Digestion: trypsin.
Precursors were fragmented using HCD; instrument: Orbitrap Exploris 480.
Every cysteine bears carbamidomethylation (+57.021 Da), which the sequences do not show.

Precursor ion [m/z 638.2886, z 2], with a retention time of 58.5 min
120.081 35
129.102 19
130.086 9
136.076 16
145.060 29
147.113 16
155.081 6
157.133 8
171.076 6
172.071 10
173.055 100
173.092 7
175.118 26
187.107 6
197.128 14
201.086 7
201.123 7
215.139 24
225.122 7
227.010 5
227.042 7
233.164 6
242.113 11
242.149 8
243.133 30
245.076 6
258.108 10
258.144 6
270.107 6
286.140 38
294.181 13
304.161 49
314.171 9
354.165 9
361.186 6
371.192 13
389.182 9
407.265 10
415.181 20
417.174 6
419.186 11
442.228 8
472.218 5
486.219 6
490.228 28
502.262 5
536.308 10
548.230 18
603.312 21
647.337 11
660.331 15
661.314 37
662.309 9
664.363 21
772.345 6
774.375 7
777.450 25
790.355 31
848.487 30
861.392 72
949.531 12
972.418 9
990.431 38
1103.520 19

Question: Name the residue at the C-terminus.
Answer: Arginine, written R.

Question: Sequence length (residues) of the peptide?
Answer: Number of residues: 10.

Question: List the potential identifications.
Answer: {"[+43.0058]-ELEAELEDER": "90%"}

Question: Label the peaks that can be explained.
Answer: 145.060 a(1), 173.055 b(1), 173.092 internal EA-CO, 175.118 y(1), 201.086 internal EA, 215.139 internal LE-CO, 225.122 internal LE-H2O, 243.133 internal LE, 245.076 internal ED, 258.144 a(2), 286.140 b(2), 304.161 y(2), 314.171 internal LEA, 415.181 b(3), 419.186 y(3), 486.219 b(4), 548.230 y(4), 661.314 y(5), 772.345 y(6)-H2O, 790.355 y(6), 861.392 y(7), 972.418 b(8), 990.431 y(8), 1103.520 y(9)

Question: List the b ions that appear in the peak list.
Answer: b1, b2, b3, b4 and b8.

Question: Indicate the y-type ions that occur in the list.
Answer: y1, y2, y3, y4, y5, y6, y7, y8 and y9.

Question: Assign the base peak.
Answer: At m/z 173.055: b(1), corresponding to the first residue (E), charge 1+.

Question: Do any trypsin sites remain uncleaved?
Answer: None present.